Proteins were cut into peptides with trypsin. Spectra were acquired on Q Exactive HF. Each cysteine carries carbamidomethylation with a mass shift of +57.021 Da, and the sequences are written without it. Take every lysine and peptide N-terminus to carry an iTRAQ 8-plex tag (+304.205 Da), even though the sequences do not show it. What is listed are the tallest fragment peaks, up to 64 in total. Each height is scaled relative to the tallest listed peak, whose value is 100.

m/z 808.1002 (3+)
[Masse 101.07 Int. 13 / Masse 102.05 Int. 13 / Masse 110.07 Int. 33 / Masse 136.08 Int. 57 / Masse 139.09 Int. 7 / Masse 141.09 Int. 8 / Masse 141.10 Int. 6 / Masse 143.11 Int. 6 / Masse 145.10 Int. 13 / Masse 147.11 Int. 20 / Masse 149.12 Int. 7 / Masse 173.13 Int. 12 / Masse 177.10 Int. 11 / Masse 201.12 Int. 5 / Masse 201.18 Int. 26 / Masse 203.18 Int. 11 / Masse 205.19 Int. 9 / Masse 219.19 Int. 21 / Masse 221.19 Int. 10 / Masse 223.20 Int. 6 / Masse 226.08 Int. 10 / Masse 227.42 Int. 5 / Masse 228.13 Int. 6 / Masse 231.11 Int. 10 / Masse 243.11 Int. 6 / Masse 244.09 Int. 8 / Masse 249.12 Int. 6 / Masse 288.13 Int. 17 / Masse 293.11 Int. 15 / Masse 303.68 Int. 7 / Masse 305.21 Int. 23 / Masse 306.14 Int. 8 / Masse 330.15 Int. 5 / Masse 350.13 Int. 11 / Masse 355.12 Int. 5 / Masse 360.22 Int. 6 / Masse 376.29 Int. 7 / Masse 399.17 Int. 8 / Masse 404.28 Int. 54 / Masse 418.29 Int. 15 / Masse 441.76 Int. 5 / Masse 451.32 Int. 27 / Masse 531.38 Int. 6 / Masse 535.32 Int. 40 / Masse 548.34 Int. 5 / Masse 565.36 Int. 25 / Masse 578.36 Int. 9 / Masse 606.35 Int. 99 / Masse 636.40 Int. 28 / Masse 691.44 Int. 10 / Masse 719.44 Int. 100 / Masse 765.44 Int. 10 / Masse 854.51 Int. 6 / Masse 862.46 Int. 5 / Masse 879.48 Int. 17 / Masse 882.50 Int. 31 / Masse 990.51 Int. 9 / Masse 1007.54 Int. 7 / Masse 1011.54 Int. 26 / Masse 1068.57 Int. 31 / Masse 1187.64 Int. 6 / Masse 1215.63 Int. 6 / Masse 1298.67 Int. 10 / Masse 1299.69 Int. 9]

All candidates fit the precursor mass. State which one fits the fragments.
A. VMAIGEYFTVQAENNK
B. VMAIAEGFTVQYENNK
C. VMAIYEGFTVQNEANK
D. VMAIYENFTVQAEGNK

C

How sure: 99%
Assignments: 101.07: imm(Q) | 102.05: imm(E) | 136.08: imm(Y) | 173.13: internal TV-CO | 201.12: internal TV | 226.08: internal NE-H2O | 228.13: internal VQ | 231.11: internal FT-H2O | 243.11: internal QN | 244.09: internal NE | 249.12: internal FT | 288.13: internal GFT-H2O | 293.11: internal YE | 305.21: intact tag | 306.14: internal GFT | 350.13: internal YEG | 376.29: a1 | 404.28: b1 | 451.32: y1 | 535.32: b2 | 548.34: y2-NH3 | 565.36: y2 | 578.36: a3 | 606.35: b3 | 636.40: y3 | 691.44: a4 | 719.44: b4 | 765.44: y4 | 854.51: a5 | 862.46: y5-NH3 | 879.48: y5 | 882.50: b5 | 990.51: y6-NH3 | 1007.54: y6 | 1011.54: b6 | 1068.57: b7 | 1187.64: a8 | 1215.63: b8 | 1298.67: b9-H2O